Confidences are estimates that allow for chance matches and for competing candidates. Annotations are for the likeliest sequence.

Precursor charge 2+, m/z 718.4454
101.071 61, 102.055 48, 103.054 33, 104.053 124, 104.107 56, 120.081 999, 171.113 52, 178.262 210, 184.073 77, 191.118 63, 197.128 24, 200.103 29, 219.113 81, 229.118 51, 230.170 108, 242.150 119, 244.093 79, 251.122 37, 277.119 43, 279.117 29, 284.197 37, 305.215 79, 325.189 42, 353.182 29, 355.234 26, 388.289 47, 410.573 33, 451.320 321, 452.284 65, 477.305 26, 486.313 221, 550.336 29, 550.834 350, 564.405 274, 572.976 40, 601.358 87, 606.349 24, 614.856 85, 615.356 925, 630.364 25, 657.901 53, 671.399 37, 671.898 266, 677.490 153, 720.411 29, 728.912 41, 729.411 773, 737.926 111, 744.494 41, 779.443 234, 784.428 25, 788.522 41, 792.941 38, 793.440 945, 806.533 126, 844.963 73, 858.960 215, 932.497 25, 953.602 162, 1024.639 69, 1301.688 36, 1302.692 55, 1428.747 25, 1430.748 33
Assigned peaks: [(101.07, "imm. Q"), (102.06, "imm. E"), (120.08, "imm. F"), (171.11, "b2"), (284.20, "b3"), (305.22, "intact tag"), (355.23, "int(LLQ)"), (451.32, "y1"), (477.31, "y5^2+"), (564.41, "y2"), (630.36, "b6"), (677.49, "y3"), (788.52, "y4-H2O"), (806.53, "y4"), (953.60, "y5"), (1024.64, "y6")]
Leading candidate: GLLQAFELLK[+304.2071] (confidence 99%)
Mods: a TMTpro tag on K10
Chemical formula: C62[13C]7H115N13[15N]2O17
Monoisotopic mass: 1434.8771 Da
Precursor error: -0.6 ppm
Share of listed intensity explained: 29%
Protein: Titin (Ttn, A2ASS6)
Organism: Mus musculus
Stretches of unproven order: G1-L2

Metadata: The sample was prepared from Mus musculus. Sample details: material: heart. Proteins were subjected to digestion with trypsin. For these measurements the instrument was Orbitrap Fusion Lumos and fragmentation was done by HCD.